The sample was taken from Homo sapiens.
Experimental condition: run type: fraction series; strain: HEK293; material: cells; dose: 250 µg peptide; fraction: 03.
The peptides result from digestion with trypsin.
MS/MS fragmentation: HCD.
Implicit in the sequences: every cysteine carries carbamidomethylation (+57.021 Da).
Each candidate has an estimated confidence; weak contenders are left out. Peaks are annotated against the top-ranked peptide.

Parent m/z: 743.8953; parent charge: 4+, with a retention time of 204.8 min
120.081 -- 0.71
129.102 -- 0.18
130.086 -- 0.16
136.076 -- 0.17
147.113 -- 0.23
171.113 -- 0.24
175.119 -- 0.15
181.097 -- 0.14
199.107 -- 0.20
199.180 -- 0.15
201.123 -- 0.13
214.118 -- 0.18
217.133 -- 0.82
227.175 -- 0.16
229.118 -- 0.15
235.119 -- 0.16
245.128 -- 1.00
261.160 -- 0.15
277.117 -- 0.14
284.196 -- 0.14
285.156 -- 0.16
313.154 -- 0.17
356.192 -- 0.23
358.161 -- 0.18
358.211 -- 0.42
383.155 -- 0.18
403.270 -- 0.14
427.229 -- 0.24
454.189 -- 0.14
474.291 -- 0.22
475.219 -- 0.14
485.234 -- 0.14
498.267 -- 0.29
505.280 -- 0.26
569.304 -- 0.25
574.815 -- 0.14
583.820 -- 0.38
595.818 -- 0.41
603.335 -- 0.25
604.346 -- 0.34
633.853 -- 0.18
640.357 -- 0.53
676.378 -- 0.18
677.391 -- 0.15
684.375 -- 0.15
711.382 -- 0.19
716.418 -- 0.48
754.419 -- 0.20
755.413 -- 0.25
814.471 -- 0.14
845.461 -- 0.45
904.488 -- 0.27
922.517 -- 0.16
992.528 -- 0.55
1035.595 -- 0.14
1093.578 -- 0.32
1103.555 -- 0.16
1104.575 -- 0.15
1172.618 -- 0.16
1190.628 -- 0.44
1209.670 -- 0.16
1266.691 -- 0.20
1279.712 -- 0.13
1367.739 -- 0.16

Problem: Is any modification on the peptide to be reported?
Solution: No, none to report.

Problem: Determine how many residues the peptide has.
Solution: Number of residues: 26.

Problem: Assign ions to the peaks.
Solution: 147.113 (y(1)) | 474.291 (y(4)) | 603.335 (y(5)) | 716.418 (y(6)) | 845.461 (y(7)) | 992.528 (y(8)) | 1093.578 (y(9)) | 1190.628 (y(10)) | 595.818 (y(10)++) | 245.128 (b(2)) | 358.211 (b(3)) | 505.280 (b(4)) | 604.346 (b(5)) | 583.820 (b(10)++) | 1279.712 (b(11)) | 640.357 (b(11)++) | 754.419 (b(13)++) | 129.102 (y(1)-H2O) | 130.086 (y(1)-NH3) | 1172.618 (y(10)-H2O) | 574.815 (b(10)-H2O++) | 217.133 (a(2)) | 171.113 (int(PT-CO)) | 181.097 (int(PT-H2O)) | 199.107 (int(PT)) | 199.180 (int(LL-CO)) | 201.123 (int(IS)) | 227.175 (int(LL)) | 229.118 (int(LD)) | 235.119 (int(PH)) | 261.160 (int(FI)) | 277.117 (int(FE)) | 358.161 (int(LED)) | 475.219 (int(PTFE)) | 676.378 (int(PHISQL)) | 120.081 (immonium F)

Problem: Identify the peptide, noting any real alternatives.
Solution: PFIFVPHISQLLDTSSPTFELEDLVK (99%)

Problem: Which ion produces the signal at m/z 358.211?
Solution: The ion b(3) gives the peak at m/z 358.211; it corresponds to the first 3 residues (PFI), charge 1+.